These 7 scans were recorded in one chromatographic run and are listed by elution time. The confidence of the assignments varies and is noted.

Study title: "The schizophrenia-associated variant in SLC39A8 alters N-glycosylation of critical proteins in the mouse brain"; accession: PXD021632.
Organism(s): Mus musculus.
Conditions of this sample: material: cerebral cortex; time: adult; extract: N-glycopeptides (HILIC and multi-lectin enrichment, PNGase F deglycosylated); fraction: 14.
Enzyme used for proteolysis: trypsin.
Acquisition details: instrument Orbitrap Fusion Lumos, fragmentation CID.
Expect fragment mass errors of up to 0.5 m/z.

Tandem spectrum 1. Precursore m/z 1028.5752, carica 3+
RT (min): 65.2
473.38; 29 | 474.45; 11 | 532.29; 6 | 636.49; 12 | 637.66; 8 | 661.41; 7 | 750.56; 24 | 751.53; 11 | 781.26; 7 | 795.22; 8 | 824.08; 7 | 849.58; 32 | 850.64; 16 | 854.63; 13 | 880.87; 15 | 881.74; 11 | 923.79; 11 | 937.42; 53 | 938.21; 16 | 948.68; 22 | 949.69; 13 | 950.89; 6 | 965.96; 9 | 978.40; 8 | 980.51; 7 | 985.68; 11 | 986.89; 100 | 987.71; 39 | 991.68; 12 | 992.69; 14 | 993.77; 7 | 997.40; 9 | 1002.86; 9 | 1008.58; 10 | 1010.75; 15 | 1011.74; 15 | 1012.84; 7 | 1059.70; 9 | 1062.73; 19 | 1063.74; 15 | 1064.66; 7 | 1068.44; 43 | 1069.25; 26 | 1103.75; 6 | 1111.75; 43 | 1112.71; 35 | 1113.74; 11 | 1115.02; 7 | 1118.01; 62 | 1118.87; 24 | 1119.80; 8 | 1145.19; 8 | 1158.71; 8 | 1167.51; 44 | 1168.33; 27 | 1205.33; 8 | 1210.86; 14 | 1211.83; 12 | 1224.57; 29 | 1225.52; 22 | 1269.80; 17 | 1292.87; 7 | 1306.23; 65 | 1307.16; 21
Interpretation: [TMT6plex]-LVEGILHAPDAGWGN[Deamidated]LVYVVNYPK[TMT6plex]
P(correct): 55%
Identified fragments:
473.38; 29 y2 | 474.45; 11 y2 M+1 | 532.29; 6 n/a | 636.49; 12 y3 | 637.66; 8 n/a | 661.41; 7 n/a | 750.56; 24 y4 | 751.53; 11 y4 M+1 | 781.26; 7 n/a | 795.22; 8 b13++ | 824.08; 7 n/a | 849.58; 32 y5 | 850.64; 16 y5 M+1 | 854.63; 13 b6 | 880.87; 15 n/a | 881.74; 11 n/a | 923.79; 11 n/a | 937.42; 53 b16++ | 938.21; 16 n/a | 948.68; 22 y6 | 949.69; 13 y6 M+1 | 950.89; 6 n/a | 965.96; 9 n/a | 978.40; 8 n/a | 980.51; 7 n/a | 985.68; 11 n/a | 986.89; 100 b17++ | 987.71; 39 n/a | 991.68; 12 b7 | 992.69; 14 n/a | 993.77; 7 n/a | 997.40; 9 n/a | 1002.86; 9 n/a | 1008.58; 10 n/a | 1010.75; 15 n/a | 1011.74; 15 n/a | 1012.84; 7 n/a | 1059.70; 9 b18-H2O++ | 1062.73; 19 b8 | 1063.74; 15 b8 M+1 | 1064.66; 7 n/a | 1068.44; 43 b18++ | 1069.25; 26 n/a | 1103.75; 6 n/a | 1111.75; 43 y7 | 1112.71; 35 y7 M+1 | 1113.74; 11 n/a | 1115.02; 7 n/a | 1118.01; 62 b19++ | 1118.87; 24 n/a | 1119.80; 8 n/a | 1145.19; 8 n/a | 1158.71; 8 b20-H2O++ | 1167.51; 44 b20++ | 1168.33; 27 n/a | 1205.33; 8 n/a | 1210.86; 14 y8 | 1211.83; 12 y8 M+1 | 1224.57; 29 n/a | 1225.52; 22 n/a | 1269.80; 17 n/a | 1292.87; 7 n/a | 1306.23; 65 b22++ | 1307.16; 21 n/a

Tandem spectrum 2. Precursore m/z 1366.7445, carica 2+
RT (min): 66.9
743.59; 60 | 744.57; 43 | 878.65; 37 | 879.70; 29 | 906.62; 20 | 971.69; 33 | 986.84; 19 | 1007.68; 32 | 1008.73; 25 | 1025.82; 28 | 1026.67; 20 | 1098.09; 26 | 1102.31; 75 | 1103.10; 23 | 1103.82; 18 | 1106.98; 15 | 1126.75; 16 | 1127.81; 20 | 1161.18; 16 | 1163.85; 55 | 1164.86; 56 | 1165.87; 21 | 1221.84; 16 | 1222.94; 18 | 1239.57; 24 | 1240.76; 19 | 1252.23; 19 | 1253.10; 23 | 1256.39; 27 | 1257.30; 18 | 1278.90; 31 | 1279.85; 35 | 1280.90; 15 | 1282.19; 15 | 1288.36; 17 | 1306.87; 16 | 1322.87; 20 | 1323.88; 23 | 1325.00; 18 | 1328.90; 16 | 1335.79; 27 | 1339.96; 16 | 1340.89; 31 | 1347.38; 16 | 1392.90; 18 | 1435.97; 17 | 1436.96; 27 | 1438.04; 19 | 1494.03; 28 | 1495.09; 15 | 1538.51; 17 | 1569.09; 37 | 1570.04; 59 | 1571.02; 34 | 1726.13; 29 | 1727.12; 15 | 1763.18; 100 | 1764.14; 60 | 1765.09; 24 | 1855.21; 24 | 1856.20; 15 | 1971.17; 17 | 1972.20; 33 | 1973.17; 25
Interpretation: [TMT6plex]-TAFITN[Deamidated]FTLTIDGVTYPGNVK[TMT6plex] via the M+1 peak
P(correct): 65%
Next best: [TMT6plex]-TAFITN[Deamidated]FTLTIDGVTYPGN[Deamidated]VK[TMT6plex] (confidence 25%)
A deamidated peptide is hard to tell from a heavier isotope of the unmodified one.
Identified fragments (first sequence):
743.59; 60 y5 | 744.57; 43 n/a | 878.65; 37 b6 | 879.70; 29 n/a | 906.62; 20 y6 | 971.69; 33 n/a | 986.84; 19 n/a | 1007.68; 32 y7 or b7-H2O | 1008.73; 25 n/a | 1025.82; 28 b7 | 1026.67; 20 b7 M+1 | 1098.09; 26 n/a | 1102.31; 75 n/a | 1103.10; 23 n/a | 1103.82; 18 n/a | 1106.98; 15 n/a | 1126.75; 16 b8 | 1127.81; 20 n/a | 1161.18; 16 n/a | 1163.85; 55 y9 | 1164.86; 56 n/a | 1165.87; 21 n/a | 1221.84; 16 b9-H2O | 1222.94; 18 b9-NH3 | 1239.57; 24 n/a | 1240.76; 19 n/a | 1252.23; 19 n/a | 1253.10; 23 n/a | 1256.39; 27 n/a | 1257.30; 18 n/a | 1278.90; 31 y10 | 1279.85; 35 n/a | 1280.90; 15 n/a | 1282.19; 15 n/a | 1288.36; 17 n/a | 1306.87; 16 n/a | 1322.87; 20 b10-H2O | 1323.88; 23 b10-NH3 | 1325.00; 18 b10-NH3 M+1 | 1328.90; 16 n/a | 1335.79; 27 n/a | 1339.96; 16 n/a | 1340.89; 31 b10 | 1347.38; 16 n/a | 1392.90; 18 n/a | 1435.97; 17 b11-H2O | 1436.96; 27 b11-NH3 | 1438.04; 19 b11-NH3 M+1 | 1494.03; 28 n/a | 1495.09; 15 n/a | 1538.51; 17 n/a | 1569.09; 37 b12 | 1570.04; 59 n/a | 1571.02; 34 n/a | 1726.13; 29 n/a | 1727.12; 15 n/a | 1763.18; 100 n/a | 1764.14; 60 n/a | 1765.09; 24 n/a | 1855.21; 24 n/a | 1856.20; 15 n/a | 1971.17; 17 b16-H2O | 1972.20; 33 b16-NH3 | 1973.17; 25 b16-NH3 M+1

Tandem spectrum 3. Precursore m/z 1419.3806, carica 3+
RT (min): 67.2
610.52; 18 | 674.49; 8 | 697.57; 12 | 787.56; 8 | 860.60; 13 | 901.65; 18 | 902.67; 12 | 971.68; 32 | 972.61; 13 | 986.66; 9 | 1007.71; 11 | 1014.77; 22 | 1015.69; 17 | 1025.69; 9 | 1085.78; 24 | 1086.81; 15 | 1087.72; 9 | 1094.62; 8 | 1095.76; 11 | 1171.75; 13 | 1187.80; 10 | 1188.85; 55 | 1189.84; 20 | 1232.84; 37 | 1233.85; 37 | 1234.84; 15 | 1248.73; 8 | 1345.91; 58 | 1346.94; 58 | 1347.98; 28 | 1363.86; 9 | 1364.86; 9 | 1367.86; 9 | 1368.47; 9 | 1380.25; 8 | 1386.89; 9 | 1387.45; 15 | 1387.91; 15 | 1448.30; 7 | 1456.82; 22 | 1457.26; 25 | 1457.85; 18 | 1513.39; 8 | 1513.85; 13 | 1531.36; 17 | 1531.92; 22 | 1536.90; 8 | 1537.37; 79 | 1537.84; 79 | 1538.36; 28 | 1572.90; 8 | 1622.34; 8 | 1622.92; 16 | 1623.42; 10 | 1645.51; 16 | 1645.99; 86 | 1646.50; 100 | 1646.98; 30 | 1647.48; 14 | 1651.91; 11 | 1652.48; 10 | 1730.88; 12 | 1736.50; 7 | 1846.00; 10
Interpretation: [TMT6plex]-TLTEINIAFLPYESQVYSLDSADSFQSFYSPHK[TMT6plex]
P(correct): 90%
Mods: a TMT 6/10/11-plex tag on the N-terminus and a TMT 6/10/11-plex tag on K33 | Elemental formula: C191[13C]8H293N41[15N]2O60 | Matched intensity: 28% | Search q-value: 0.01
Identified fragments:
610.52; 18 y3 | 674.49; 8 b4 | 697.57; 12 y4 | 787.56; 8 b5 | 860.60; 13 y5 | 901.65; 18 b6 | 902.67; 12 b6 M+1 | 971.68; 32 n/a | 972.61; 13 n/a | 986.66; 9 n/a | 1007.71; 11 y6 | 1014.77; 22 b7 | 1015.69; 17 b7 M+1 | 1025.69; 9 n/a | 1085.78; 24 b8 | 1086.81; 15 b8 M+1 | 1087.72; 9 n/a | 1094.62; 8 y7 | 1095.76; 11 y17-H2O++ | 1171.75; 13 n/a | 1187.80; 10 n/a | 1188.85; 55 n/a | 1189.84; 20 n/a | 1232.84; 37 b9 | 1233.85; 37 n/a | 1234.84; 15 n/a | 1248.73; 8 n/a | 1345.91; 58 b10 | 1346.94; 58 b10 M+1 | 1347.98; 28 n/a | 1363.86; 9 n/a | 1364.86; 9 n/a | 1367.86; 9 n/a | 1368.47; 9 n/a | 1380.25; 8 n/a | 1386.89; 9 n/a | 1387.45; 15 n/a | 1387.91; 15 n/a | 1448.30; 7 n/a | 1456.82; 22 y10 | 1457.26; 25 n/a | 1457.85; 18 n/a | 1513.39; 8 n/a | 1513.85; 13 n/a | 1531.36; 17 n/a | 1531.92; 22 n/a | 1536.90; 8 n/a | 1537.37; 79 n/a | 1537.84; 79 n/a | 1538.36; 28 n/a | 1572.90; 8 b26-H2O++ | 1622.34; 8 n/a | 1622.92; 16 n/a | 1623.42; 10 n/a | 1645.51; 16 n/a | 1645.99; 86 n/a | 1646.50; 100 n/a | 1646.98; 30 n/a | 1647.48; 14 n/a | 1651.91; 11 n/a | 1652.48; 10 n/a | 1730.88; 12 n/a | 1736.50; 7 n/a | 1846.00; 10 n/a

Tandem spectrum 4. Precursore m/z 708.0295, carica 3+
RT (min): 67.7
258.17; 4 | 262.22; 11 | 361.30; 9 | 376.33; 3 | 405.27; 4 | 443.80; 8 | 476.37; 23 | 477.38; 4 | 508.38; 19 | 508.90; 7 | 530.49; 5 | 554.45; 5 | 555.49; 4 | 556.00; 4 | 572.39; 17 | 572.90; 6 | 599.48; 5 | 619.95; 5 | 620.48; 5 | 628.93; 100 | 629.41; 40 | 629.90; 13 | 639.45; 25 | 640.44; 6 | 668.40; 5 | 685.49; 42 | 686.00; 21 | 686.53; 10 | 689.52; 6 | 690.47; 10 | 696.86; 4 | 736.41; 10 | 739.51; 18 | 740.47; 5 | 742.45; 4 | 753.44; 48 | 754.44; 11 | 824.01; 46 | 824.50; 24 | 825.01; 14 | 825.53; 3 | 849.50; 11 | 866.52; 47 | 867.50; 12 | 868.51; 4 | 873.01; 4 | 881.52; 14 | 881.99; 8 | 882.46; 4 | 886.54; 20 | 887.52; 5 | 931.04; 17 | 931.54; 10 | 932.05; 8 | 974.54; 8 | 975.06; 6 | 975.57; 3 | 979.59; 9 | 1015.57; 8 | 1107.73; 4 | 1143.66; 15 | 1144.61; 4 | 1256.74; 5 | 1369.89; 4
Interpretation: [TMT6plex]-GFSFAFEQLLNYN[Deamidated]VSR
P(correct): 99%
Mods: a TMT 6/10/11-plex tag on the N-terminus and deamidation on N13 | Elemental formula: C96[13C]4H145N22[15N]O28 | Matched intensity: 70% | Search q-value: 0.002
Identified fragments:
258.17; 4 n/a | 262.22; 11 y2 | 361.30; 9 y3 | 376.33; 3 n/a | 405.27; 4 n/a | 443.80; 8 n/a | 476.37; 23 y4 | 477.38; 4 y4 M+1 | 508.38; 19 b7++ | 508.90; 7 n/a | 530.49; 5 n/a | 554.45; 5 y9++ | 555.49; 4 n/a | 556.00; 4 n/a | 572.39; 17 b8++ | 572.90; 6 n/a | 599.48; 5 n/a | 619.95; 5 b9-H2O++ | 620.48; 5 n/a | 628.93; 100 b9++ | 629.41; 40 n/a | 629.90; 13 n/a | 639.45; 25 y5 | 640.44; 6 n/a | 668.40; 5 b4 | 685.49; 42 b10++ | 686.00; 21 n/a | 686.53; 10 n/a | 689.52; 6 n/a | 690.47; 10 n/a | 696.86; 4 n/a | 736.41; 10 y6-NH3 | 739.51; 18 b5 | 740.47; 5 b5 M+1 | 742.45; 4 b11++ | 753.44; 48 y6 | 754.44; 11 y6 M+1 | 824.01; 46 b12++ | 824.50; 24 n/a | 825.01; 14 n/a | 825.53; 3 n/a | 849.50; 11 y7-NH3 | 866.52; 47 y7 | 867.50; 12 y7 M+1 | 868.51; 4 n/a | 873.01; 4 n/a | 881.52; 14 b13++ | 881.99; 8 n/a | 882.46; 4 n/a | 886.54; 20 b6 | 887.52; 5 b6 M+1 | 931.04; 17 b14++ | 931.54; 10 n/a | 932.05; 8 n/a | 974.54; 8 b15++ | 975.06; 6 n/a | 975.57; 3 n/a | 979.59; 9 y8 | 1015.57; 8 b7 | 1107.73; 4 y9 | 1143.66; 15 b8 | 1144.61; 4 b8 M+1 | 1256.74; 5 b9 | 1369.89; 4 b10

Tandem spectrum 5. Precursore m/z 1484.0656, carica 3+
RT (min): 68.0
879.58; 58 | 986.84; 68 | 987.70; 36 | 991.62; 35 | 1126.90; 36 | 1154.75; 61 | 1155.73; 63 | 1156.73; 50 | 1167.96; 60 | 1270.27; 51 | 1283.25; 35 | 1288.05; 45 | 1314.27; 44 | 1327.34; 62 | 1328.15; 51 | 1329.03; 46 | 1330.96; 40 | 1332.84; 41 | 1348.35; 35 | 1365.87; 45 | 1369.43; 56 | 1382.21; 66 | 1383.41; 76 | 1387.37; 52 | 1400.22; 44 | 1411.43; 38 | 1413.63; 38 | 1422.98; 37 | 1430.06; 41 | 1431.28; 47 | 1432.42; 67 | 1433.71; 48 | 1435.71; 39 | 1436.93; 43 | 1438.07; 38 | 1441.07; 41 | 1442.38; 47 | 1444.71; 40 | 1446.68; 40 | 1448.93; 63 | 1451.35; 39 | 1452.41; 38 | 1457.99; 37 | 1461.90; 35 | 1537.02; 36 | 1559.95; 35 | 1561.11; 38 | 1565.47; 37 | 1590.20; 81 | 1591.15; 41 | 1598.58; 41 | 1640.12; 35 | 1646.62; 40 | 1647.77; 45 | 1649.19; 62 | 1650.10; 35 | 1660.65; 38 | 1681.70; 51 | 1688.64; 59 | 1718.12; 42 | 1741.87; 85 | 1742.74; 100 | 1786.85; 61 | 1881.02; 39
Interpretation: none found

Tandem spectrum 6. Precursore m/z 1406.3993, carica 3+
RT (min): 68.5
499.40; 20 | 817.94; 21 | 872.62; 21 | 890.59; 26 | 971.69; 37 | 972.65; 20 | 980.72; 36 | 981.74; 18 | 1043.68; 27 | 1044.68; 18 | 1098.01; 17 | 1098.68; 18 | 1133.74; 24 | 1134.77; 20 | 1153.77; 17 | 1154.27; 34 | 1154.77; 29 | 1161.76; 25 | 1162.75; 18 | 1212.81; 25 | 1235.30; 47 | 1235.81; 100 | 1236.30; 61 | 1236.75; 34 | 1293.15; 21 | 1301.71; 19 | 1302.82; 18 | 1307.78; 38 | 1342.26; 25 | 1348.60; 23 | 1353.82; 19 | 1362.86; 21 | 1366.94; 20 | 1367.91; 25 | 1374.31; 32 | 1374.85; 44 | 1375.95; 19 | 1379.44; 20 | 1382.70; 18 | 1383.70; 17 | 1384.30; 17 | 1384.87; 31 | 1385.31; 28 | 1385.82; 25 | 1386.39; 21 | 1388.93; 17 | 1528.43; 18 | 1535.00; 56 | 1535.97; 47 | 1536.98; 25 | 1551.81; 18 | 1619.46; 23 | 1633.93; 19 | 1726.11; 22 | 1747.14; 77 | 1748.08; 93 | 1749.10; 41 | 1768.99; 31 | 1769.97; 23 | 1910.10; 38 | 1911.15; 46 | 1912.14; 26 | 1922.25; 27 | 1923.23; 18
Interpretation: [TMT6plex]-SWQTAASTVSASN[Deamidated]LIYPIFVTDVPDDVQPIASLPGVAR via the M+1 peak
P(correct): 35%
Next best: [TMT6plex]-SWQTAASTVSASN[Deamidated]LIYPIFVTDVPDDVQ[Deamidated]PIASLPGVAR (confidence 5%)
Identified fragments (first sequence):
499.40; 20 y5 | 817.94; 21 n/a | 872.62; 21 n/a | 890.59; 26 n/a | 971.69; 37 n/a | 972.65; 20 n/a | 980.72; 36 y10 | 981.74; 18 y10 M+1 | 1043.68; 27 n/a | 1044.68; 18 n/a | 1098.01; 17 n/a | 1098.68; 18 n/a | 1133.74; 24 a9 | 1134.77; 20 n/a | 1153.77; 17 y22++ | 1154.27; 34 n/a | 1154.77; 29 n/a | 1161.76; 25 b9 | 1162.75; 18 b9 M+1 | 1212.81; 25 n/a | 1235.30; 47 n/a | 1235.81; 100 n/a | 1236.30; 61 n/a | 1236.75; 34 n/a | 1293.15; 21 n/a | 1301.71; 19 n/a | 1302.82; 18 n/a | 1307.78; 38 n/a | 1342.26; 25 n/a | 1348.60; 23 y25++ | 1353.82; 19 n/a | 1362.86; 21 n/a | 1366.94; 20 n/a | 1367.91; 25 n/a | 1374.31; 32 n/a | 1374.85; 44 n/a | 1375.95; 19 n/a | 1379.44; 20 n/a | 1382.70; 18 n/a | 1383.70; 17 n/a | 1384.30; 17 n/a | 1384.87; 31 n/a | 1385.31; 28 n/a | 1385.82; 25 n/a | 1386.39; 21 n/a | 1388.93; 17 b12-H2O | 1528.43; 18 y29++ | 1535.00; 56 y15 | 1535.97; 47 y15 M+1 | 1536.98; 25 n/a | 1551.81; 18 n/a | 1619.46; 23 n/a | 1633.93; 19 y16 | 1726.11; 22 n/a | 1747.14; 77 n/a | 1748.08; 93 b15 | 1749.10; 41 y17 | 1768.99; 31 n/a | 1769.97; 23 n/a | 1910.10; 38 n/a | 1911.15; 46 n/a | 1912.14; 26 n/a | 1922.25; 27 n/a | 1923.23; 18 n/a

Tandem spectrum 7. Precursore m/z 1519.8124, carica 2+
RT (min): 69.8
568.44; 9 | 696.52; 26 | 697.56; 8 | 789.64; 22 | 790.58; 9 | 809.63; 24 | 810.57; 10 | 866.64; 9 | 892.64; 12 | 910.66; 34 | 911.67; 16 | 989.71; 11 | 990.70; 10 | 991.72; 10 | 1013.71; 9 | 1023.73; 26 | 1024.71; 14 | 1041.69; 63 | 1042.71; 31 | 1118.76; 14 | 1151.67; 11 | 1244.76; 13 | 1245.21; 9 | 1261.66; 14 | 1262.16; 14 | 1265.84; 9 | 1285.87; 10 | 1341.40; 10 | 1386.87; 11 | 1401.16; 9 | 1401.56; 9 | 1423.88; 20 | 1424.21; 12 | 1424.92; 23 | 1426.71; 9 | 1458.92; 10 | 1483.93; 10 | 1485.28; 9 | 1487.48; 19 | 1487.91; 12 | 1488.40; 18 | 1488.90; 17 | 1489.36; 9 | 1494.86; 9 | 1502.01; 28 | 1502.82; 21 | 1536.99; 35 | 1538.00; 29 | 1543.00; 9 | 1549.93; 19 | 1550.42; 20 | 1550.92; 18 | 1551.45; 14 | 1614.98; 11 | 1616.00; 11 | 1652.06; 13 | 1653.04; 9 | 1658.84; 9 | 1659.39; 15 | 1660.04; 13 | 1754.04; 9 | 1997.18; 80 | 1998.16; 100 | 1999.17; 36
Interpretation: no peptide assigned